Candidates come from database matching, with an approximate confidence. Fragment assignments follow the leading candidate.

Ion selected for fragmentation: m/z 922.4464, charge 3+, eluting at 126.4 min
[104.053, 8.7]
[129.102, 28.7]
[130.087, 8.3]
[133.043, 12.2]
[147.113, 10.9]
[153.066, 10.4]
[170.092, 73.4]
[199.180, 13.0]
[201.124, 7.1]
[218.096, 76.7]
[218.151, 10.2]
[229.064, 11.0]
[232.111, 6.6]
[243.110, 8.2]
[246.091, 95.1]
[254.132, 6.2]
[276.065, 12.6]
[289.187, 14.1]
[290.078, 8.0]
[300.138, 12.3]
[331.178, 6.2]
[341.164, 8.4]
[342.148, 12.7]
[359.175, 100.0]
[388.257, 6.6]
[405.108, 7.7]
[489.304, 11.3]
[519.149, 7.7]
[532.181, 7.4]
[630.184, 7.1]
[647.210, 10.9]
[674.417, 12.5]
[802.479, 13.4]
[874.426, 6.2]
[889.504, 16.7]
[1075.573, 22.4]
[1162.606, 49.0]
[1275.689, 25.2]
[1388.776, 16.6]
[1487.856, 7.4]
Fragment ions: [(359.175, "b3"), (246.091, "b2"), (218.096, "a2"), (1162.606, "y13"), (129.102, "y1-H2O"), (1275.689, "y14"), (1075.573, "y12"), (889.504, "y10"), (1388.776, "y15"), (289.187, "y3"), (802.479, "y9"), (342.148, "b3-NH3"), (276.065, "internal DC[Carbamidomethyl]"), (674.417, "y7"), (133.043, "imm C(cam)"), (489.304, "y5"), (229.064, "b2-NH3"), (147.113, "y1"), (218.151, "y2"), (104.053, "imm M"), (341.164, "b3-H2O"), (130.087, "y1-NH3"), (243.110, "internal NQ"), (290.078, "internal C[Carbamidomethyl]E"), (405.108, "internal DC[Carbamidomethyl]E"), (519.149, "internal DC[Carbamidomethyl]EN"), (532.181, "internal C[Carbamidomethyl]ENQ"), (1487.856, "y16"), (201.124, "y2-NH3"), (388.257, "y4"), (331.178, "a3")]
Putative IDs:
#1 NMLIDC[Carbamidomethyl]ENQC[Carbamidomethyl]VIISGESGAGKTVAAK, high, 99%
Chemical formula: C113H193N33O41S3
Calculated mass: 2764.3194 Da
Explained intensity: 81%
Bond coverage: 15 of 25
Taxon: Homo sapiens
Stretches of unproven order: N1-M2, I4-C10, G15-E16, G18-A19, G20-K21

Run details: Organism: Homo sapiens. Sample details: material: peripheral blood mononuclear cells; treatment: untreated control; extract: cytoplasmic proteins; method: LC-MS/MS, Q Exactive. Protein digestion was performed with trypsin. The peptide ions were fragmented by HCD.